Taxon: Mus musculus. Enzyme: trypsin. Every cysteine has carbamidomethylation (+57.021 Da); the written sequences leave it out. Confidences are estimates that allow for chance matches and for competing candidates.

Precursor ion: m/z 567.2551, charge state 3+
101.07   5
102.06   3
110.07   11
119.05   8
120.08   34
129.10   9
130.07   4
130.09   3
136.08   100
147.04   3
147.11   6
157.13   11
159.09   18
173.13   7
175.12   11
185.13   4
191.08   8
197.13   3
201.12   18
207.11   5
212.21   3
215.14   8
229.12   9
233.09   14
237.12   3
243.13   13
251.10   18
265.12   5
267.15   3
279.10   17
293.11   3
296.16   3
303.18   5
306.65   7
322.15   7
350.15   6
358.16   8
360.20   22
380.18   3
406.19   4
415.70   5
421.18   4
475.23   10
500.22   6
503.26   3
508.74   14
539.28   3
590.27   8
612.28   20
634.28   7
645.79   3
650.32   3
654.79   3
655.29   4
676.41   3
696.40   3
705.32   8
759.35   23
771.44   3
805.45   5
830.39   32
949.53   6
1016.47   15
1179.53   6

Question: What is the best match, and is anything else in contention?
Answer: YDLEYWAFHDGQR
Match probability: 99%

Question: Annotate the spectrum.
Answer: 101.07 Q immonium, 102.06 E immonium, 110.07 H immonium, 120.08 F immonium, 136.08 Y immonium, 159.09 W immonium, 175.12 y1, 201.12 internal DL-CO, 215.14 internal LE-CO, 229.12 internal DL, 243.13 internal LE, 251.10 a2, 265.12 internal EY-CO, 279.10 b2, 293.11 internal EY, 303.18 y2, 306.65 y5^2, 322.15 internal YW-CO, 350.15 internal YW, 358.16 internal DLE, 360.20 y3, 380.18 y6^2, 415.70 y7^2, 421.18 internal YWA, 475.23 y4, 500.22 y8-NH3^2, 508.74 y8^2, 590.27 y9^2, 612.28 y5, 645.79 y10-H2O^2, 654.79 y10^2, 655.29 y10^2 iso1, 759.35 y6, 830.39 y7, 1016.47 y8, 1179.53 y9

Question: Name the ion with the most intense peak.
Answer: m/z 136.08, ion Y immonium, the immonium ion of tyrosine.

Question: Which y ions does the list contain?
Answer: y1, y2, y3, y4, y5, y6, y7, y8, y9 and y10.